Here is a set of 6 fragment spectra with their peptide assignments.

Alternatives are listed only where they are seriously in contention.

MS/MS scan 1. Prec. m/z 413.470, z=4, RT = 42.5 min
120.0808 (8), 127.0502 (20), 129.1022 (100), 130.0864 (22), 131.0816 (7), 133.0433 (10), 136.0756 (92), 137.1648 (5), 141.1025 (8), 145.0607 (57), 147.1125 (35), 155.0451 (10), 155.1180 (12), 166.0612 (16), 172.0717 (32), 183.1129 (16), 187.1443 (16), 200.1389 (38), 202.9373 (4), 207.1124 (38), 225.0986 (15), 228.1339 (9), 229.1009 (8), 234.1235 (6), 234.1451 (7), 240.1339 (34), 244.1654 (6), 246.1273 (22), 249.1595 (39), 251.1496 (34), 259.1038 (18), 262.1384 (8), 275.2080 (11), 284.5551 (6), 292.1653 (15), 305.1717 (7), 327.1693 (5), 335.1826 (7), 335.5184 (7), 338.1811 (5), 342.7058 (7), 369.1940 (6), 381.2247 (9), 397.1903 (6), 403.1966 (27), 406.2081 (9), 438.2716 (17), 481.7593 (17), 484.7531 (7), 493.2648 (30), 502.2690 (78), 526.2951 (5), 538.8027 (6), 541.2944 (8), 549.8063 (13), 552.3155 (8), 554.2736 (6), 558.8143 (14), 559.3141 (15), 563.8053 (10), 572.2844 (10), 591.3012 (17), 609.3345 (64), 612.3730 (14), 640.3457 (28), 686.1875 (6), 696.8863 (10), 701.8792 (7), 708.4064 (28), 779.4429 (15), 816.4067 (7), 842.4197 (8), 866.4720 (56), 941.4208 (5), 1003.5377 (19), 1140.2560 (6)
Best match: SGNLYIHSAVGNYKK - 99%
Molecular formula: C74H115N21O22
Bond coverage: 13 of 14
Order not shown by the fragments: S1-G2
Peak labels: {"b2-H2O+": 127.05, "y1-H2O+": 129.10, "y1-NH3+": 130.09, "imm(Y)": 136.08, "b2+": 145.06, "y1+": 147.11, "int. GN": 172.07, "int. NL-CO": 200.14, "int. HS": 225.10, "int. NL": 228.13, "int. IH": 251.15, "b3+": 259.10, "y2+": 275.21, "int. YK": 292.17, "y5++": 305.17, "y9+++": 335.18, "y9+++ isotope": 335.52, "int. IHS": 338.18, "int. NYK": 406.21, "y3+": 438.27, "y9-H2O++": 493.26, "y9++": 502.27, "y10-H2O++": 549.81, "y4+": 552.32, "y10++": 558.81, "y10++ isotope": 559.31, "y5+": 609.33, "y11++": 640.35, "y12++": 696.89, "y6+": 708.41, "y7+": 779.44, "y8+": 866.47, "y9+": 1003.54}

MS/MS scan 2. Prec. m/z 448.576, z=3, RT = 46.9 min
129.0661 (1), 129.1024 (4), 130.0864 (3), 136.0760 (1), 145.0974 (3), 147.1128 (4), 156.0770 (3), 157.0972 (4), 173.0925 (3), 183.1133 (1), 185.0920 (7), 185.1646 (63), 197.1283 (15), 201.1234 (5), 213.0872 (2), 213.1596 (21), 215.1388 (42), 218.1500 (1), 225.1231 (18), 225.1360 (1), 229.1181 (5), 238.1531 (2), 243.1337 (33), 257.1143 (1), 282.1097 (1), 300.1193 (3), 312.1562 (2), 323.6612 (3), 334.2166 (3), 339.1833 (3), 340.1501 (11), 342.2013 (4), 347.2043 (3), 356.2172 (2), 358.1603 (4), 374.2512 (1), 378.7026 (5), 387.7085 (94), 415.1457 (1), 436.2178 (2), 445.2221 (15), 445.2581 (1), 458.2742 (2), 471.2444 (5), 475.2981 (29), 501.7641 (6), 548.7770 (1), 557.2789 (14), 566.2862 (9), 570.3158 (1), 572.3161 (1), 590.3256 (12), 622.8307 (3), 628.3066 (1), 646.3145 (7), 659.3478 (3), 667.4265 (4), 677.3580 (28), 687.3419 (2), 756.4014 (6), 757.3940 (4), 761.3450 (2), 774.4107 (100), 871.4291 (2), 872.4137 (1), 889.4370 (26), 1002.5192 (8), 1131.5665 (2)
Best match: VLELDPSDTRAK - 99%
Molecular formula: C57H98N16O21
Bond coverage: 11 of 11
Order not shown by the fragments: none
Peak labels: {"y1-H2O+": 129.10, "y1-NH3+": 130.09, "y1+": 147.11, "int. PS-CO": 157.10, "int. PS": 185.09, "a2+": 185.16, "y2-NH3+": 201.12, "int. DP": 213.09, "b2+": 213.16, "int. LE-CO": 215.14, "y2+": 218.15, "int. LE-H2O": 225.12, "int. LD": 229.12, "y4++": 238.15, "int. LE": 243.13, "int. DPS-H2O": 282.11, "int. DPS": 300.12, "y6++": 339.18, "int. ELD-H2O": 340.15, "b3+": 342.20, "int. LEL": 356.22, "int. ELD": 358.16, "y3+": 374.25, "y7-H2O++": 378.70, "y7++": 387.71, "int. DPSD": 415.15, "y8-H2O++": 436.22, "y8++": 445.22, "y4-NH3+": 458.27, "int. LELD": 471.24, "y4+": 475.30, "y9++": 501.76, "y10-H2O++": 557.28, "y10++": 566.29, "b5+": 570.32, "y5-H2O+": 572.32, "y5+": 590.33, "y11++": 622.83, "int. PSDTRA": 628.31, "y6-H2O+": 659.35, "y6+": 677.36, "y7-H2O+": 756.40, "y7+": 774.41, "y8-H2O+": 871.43, "y8-NH3+": 872.41, "y8+": 889.44, "y9+": 1002.52, "y10+": 1131.57}

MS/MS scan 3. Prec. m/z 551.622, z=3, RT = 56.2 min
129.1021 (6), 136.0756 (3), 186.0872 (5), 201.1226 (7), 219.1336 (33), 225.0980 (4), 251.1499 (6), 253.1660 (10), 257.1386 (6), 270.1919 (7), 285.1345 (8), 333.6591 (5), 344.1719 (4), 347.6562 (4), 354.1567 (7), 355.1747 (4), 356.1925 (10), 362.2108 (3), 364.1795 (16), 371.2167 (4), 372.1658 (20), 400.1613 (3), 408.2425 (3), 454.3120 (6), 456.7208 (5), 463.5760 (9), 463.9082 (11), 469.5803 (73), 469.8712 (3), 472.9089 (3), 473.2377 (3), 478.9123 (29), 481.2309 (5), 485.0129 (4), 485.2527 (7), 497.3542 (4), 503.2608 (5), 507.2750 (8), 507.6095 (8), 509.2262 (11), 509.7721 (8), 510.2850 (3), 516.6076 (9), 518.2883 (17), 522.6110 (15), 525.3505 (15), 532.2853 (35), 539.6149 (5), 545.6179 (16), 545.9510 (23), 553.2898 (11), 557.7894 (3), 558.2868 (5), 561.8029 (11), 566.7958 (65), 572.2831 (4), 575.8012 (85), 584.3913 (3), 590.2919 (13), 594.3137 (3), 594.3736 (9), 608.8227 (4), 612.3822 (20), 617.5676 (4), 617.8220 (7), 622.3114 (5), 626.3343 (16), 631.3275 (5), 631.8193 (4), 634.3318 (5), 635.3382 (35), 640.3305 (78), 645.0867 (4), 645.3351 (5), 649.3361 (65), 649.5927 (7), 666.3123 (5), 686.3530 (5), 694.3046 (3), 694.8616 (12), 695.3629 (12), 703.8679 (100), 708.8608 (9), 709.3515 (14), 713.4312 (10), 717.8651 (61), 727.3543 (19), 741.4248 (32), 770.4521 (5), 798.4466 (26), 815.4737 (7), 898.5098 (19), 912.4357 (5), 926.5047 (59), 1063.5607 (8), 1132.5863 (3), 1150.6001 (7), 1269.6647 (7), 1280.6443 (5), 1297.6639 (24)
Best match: LRLAASEGQHSFHLS - 99%
Molecular formula: C72H113N23O22
Bond coverage: 11 of 14
Order not shown by the fragments: L1-R2, L3-A4, L14-S15
Peak labels: {"int. GQ": 186.09, "y2-H2O+": 201.12, "y2+": 219.13, "int. HS": 225.10, "int. HL": 251.15, "b2-NH3+": 253.17, "int. FH-CO": 257.14, "b2+": 270.19, "int. FH": 285.13, "int. HSF-H2O": 354.16, "y6-H2O++": 355.17, "y3+": 356.19, "b7-H2O++": 362.21, "y6++": 364.18, "b7++": 371.22, "int. HSF": 372.17, "b4+": 454.31, "y8++": 456.72, "y4-H2O+": 485.25, "a5+": 497.35, "y4+": 503.26, "int. HSFH": 509.23, "b5+": 525.35, "b10++": 532.29, "p-H2O+++": 545.62, "p-NH3+++": 545.95, "b11-H2O++": 566.80, "y5-H2O+": 572.28, "b11++": 575.80, "a6+": 584.39, "y5+": 590.29, "b6-H2O+": 594.37, "b6+": 612.38, "b12-H2O++": 640.33, "b12++": 649.34, "b13-H2O++": 708.86, "a7+": 713.43, "b13++": 717.87, "y6+": 727.35, "b7+": 741.42, "a8+": 770.45, "b8+": 798.45, "a9+": 898.51, "y8+": 912.44, "b9+": 926.50, "b10+": 1063.56, "b11-H2O+": 1132.59, "b11+": 1150.60, "a12+": 1269.66, "b12-NH3+": 1280.64, "b12+": 1297.66}

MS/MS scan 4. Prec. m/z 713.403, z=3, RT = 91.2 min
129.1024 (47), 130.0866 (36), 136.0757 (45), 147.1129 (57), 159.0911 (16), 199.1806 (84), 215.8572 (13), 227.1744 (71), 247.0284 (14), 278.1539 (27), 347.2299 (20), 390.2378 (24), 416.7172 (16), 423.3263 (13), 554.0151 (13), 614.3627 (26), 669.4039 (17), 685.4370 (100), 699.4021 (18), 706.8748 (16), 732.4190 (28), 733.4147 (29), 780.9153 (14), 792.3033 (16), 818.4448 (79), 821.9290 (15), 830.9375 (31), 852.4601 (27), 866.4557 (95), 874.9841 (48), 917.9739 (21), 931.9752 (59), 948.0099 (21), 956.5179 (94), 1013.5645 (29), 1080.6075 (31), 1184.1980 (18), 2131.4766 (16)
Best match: ILYIGDNRIPHIGTLDSLK - 90%
Molecular formula: C97H160N26O28
Bond coverage: 8 of 18
Order not shown by the fragments: G5-D6, N7-I9, P10-I12, G13-D16, S17-L18
Peak labels: {"y1-H2O+": 129.10, "y1-NH3+": 130.09, "imm(Y)": 136.08, "y1+": 147.11, "a2+": 199.18, "b2+": 227.17, "y3+": 347.23, "b3+": 390.24, "y13++": 732.42, "y7+": 733.41, "y15++": 818.44, "y16++": 874.98, "y17-NH3++": 948.01, "y17++": 956.52, "y10+": 1080.61}

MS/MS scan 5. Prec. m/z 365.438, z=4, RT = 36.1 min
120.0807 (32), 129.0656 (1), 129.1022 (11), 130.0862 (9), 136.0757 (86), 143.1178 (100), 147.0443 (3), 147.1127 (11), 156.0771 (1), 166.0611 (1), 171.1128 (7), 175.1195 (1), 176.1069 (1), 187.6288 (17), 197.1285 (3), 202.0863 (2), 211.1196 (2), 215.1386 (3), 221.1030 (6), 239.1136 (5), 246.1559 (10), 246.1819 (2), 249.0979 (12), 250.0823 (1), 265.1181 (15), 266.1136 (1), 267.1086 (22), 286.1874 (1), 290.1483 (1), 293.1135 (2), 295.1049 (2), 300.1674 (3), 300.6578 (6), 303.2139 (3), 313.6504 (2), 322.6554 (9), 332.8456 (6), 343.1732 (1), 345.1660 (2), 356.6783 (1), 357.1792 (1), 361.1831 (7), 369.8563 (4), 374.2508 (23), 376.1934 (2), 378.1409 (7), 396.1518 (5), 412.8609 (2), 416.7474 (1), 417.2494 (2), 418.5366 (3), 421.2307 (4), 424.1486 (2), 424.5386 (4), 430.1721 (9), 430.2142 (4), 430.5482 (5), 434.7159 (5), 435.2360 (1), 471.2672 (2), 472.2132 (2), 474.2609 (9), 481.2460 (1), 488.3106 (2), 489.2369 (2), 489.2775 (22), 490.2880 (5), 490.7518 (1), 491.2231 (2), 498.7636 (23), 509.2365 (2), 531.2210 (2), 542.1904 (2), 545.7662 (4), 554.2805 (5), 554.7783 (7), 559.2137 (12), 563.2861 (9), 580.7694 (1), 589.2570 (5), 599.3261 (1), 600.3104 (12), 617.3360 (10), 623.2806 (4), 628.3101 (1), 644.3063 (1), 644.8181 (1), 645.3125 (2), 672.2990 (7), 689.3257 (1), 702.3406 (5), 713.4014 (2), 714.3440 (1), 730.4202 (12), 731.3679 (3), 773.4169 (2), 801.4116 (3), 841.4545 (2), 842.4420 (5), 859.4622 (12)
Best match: GIYEHELQDARK - 99%
Molecular formula: C63H99N19O21
Bond coverage: 10 of 11
Order not shown by the fragments: G1-I2
Peak labels: {"y1-H2O+": 129.10, "y1-NH3+": 130.09, "imm(Y)": 136.08, "a2+": 143.12, "y1+": 147.11, "b2+": 171.11, "y3++": 187.63, "int. EH-CO": 239.11, "int. EH-H2O": 249.10, "int. YE-CO": 265.12, "int. EH": 267.11, "y2-NH3+": 286.19, "int. YE": 293.11, "y5-H2O++": 300.17, "y5-NH3++": 300.66, "y2+": 303.21, "y8+++": 332.85, "int. DAR": 343.17, "int. LQD": 357.18, "p-NH3++++": 361.18, "y3+": 374.25, "int. EHE-H2O": 378.14, "int. EHE": 396.15, "y7-H2O++": 421.23, "int. YEH": 430.17, "y10+++": 430.21, "y10+++ isotope": 430.55, "y4-H2O+": 471.27, "y4+": 489.28, "y8++": 498.76, "int. EHEL": 509.24, "y9-H2O++": 554.28, "y9-NH3++": 554.78, "int. YEHE": 559.21, "y9++": 563.29, "y5-H2O+": 599.33, "y5-NH3+": 600.31, "y5+": 617.34, "y10++": 644.82, "y6+": 730.42, "y7-H2O+": 841.45, "y7-NH3+": 842.44, "y7+": 859.46}

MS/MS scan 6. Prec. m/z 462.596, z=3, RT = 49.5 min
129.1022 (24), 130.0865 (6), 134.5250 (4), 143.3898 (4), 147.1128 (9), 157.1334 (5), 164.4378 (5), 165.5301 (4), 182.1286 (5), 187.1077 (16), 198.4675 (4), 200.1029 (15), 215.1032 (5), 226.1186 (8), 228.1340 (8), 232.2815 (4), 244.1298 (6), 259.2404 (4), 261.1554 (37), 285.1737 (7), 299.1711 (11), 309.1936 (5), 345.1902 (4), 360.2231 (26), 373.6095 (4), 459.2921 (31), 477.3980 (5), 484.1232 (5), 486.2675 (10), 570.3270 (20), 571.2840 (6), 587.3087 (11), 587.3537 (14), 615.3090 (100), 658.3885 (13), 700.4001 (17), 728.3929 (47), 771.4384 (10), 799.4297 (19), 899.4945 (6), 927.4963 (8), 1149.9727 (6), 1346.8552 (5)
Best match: IRDTELAQVVNK - 99%
Molecular formula: C59H104N18O20
Bond coverage: 8 of 11
Order not shown by the fragments: I1-T4
Peak labels: {"y1-H2O+": 129.10, "y1-NH3+": 130.09, "y1+": 147.11, "int. AQ": 200.10, "int. QV": 228.13, "y2-NH3+": 244.13, "y2+": 261.16, "int. AQV": 299.17, "y3+": 360.22, "y4+": 459.29, "b4+": 486.27, "y5-NH3+": 570.33, "y5+": 587.35, "b5+": 615.31, "y6+": 658.39, "a6+": 700.40, "b6+": 728.39, "a7+": 771.44, "b7+": 799.43, "a8+": 899.49, "b8+": 927.50}

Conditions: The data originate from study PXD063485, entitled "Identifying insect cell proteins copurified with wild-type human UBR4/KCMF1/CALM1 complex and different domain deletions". Organism: Trichoplusia ni. Conditions of this sample: strain: High Five cells; material: purified recombinant human UBR4/KCMF1/CALM1 complex with copurified insect proteins; extract: HisTrap affinity and size-exclusion purification. Protein digestion was performed with trypsin. Spectra were acquired by HCD fragmentation; the instrument was Orbitrap Exploris 480.